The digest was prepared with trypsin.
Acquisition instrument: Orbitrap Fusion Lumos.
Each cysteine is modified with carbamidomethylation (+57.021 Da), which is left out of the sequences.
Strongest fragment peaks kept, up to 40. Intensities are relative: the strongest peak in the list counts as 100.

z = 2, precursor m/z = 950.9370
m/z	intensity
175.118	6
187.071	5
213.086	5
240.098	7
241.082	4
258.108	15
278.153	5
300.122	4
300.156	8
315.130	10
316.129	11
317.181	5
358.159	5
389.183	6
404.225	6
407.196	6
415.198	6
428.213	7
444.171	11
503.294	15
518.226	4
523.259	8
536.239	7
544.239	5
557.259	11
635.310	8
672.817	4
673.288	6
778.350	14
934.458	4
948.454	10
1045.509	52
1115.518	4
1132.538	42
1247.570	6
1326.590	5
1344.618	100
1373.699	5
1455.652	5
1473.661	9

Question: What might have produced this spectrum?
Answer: IGEQEPDSPGICDVQTR
Assignment confidence: 99%

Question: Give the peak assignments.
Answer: y1 (175.12) | y3 (404.23) | y4 (503.29) | y6 (778.35) | y8 (948.45) | y9 (1045.51) | y9++ (523.26) | y10 (1132.54) | y11 (1247.57) | y12 (1344.62) | y12++ (672.82) | y13 (1473.66) | b3 (300.16) | b4 (428.21) | b5 (557.26) | y10-NH3 (1115.52) | y13-H2O (1455.65) | int(GE) (187.07) | int(PD) (213.09) | int(EQ-H2O) (240.10) | int(EQ) (258.11) | int(GEQ) (315.13) | int(GEQE) (444.17)